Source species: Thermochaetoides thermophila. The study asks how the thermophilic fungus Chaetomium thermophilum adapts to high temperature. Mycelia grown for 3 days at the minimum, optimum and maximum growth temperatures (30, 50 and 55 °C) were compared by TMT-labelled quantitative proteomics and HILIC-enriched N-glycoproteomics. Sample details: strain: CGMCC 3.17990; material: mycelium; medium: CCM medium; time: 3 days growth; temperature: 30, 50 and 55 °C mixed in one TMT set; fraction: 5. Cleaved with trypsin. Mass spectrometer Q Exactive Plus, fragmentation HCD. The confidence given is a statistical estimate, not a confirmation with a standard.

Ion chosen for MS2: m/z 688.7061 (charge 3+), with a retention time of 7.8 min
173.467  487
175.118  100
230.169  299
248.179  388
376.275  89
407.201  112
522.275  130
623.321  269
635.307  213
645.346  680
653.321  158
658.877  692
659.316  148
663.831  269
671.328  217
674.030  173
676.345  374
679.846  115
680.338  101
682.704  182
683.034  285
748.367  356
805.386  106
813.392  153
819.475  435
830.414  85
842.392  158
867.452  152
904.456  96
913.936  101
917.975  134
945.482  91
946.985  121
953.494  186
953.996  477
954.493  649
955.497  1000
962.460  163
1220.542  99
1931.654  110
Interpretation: [TMT6plex]-TSTNDGVANRPASSTK[TMT6plex] (strong, 90%)
Formula: C79[13C]8H148N24[15N]2O31; Calculated monoisotopic mass: 2063.1013 Da; Share of listed intensity explained: 29%; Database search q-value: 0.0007; Residues the ladder does not order: S2-D5, A8-R10, P11-T15
Peak annotations:
mz,ion
658.877,y11++
819.475,y6
748.367,b5
230.169,cleaved tag
683.034,precursor-NH3+++
623.321,b10++
682.704,precursor-H2O+++
867.452,y15++
805.386,b6
904.456,b7
376.275,y1